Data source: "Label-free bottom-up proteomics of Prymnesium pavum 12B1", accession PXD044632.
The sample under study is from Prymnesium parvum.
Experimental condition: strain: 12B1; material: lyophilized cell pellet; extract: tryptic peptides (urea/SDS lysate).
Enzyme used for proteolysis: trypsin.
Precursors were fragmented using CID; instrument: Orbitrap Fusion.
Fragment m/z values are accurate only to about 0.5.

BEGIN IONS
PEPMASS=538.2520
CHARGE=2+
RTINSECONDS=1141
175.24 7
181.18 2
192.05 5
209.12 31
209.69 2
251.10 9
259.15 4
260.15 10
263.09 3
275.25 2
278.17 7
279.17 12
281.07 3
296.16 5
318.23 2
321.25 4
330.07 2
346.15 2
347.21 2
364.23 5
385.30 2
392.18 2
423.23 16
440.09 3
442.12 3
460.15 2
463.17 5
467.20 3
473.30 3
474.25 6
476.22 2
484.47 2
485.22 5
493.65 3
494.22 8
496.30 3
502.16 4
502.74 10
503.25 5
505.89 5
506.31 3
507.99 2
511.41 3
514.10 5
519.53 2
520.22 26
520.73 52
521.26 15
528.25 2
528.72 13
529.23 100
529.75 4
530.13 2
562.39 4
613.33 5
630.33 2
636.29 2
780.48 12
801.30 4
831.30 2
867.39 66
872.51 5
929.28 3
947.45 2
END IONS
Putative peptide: AHSSMVGMAGK
Match confidence: confident
Molecular formula: C43H74N14O14S2 | Bond coverage: 8 of 10 | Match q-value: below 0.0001 | From protein: Multifunctional fusion protein (AB1Y20_019795, A0AB34JV15) | Order not shown by the fragments: S4-M5, G7-M8
Peak annotations: 181.18 a2, 209.12 b2, 275.25 y3, 278.17 b3-H2O, 279.17 b3-NH3, 296.16 b3, 463.17 y5, 496.30 b5-H2O, 502.74 y10^2+, 514.10 b5, 529.23 precursor-H2O^2+, 562.39 y6, 613.33 b6, 780.48 y8, 801.30 b8, 867.39 y9, 872.51 b9, 929.28 b10